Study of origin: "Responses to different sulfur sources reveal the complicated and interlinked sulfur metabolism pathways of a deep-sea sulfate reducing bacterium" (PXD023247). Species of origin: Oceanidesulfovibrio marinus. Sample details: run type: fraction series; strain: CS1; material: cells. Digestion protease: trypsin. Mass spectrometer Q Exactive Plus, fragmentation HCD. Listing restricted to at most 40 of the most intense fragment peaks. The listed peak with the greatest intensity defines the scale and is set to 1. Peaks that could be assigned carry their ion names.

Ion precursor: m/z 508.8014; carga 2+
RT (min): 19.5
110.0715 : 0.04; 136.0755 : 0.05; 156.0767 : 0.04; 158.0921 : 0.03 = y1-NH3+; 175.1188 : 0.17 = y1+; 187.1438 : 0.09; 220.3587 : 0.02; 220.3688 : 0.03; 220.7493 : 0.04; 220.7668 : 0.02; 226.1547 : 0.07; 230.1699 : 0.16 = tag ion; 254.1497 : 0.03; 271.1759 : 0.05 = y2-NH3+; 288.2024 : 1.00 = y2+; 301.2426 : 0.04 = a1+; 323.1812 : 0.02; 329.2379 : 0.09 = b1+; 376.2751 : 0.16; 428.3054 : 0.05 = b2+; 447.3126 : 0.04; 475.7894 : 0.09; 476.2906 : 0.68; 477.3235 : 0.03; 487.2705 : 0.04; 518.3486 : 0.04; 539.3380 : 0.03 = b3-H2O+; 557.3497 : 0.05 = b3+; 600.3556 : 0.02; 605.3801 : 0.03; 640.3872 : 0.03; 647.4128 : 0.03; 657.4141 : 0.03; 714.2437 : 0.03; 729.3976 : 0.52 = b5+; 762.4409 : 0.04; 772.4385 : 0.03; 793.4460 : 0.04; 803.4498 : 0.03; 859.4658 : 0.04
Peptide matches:
1) (tmt)-VVEGDIR, 98%
Precursor mass error: +1.7 ppm
Share of listed intensity explained: 54%
Bonds covered: 5 of 6
Order not shown by the fragments: G4-D5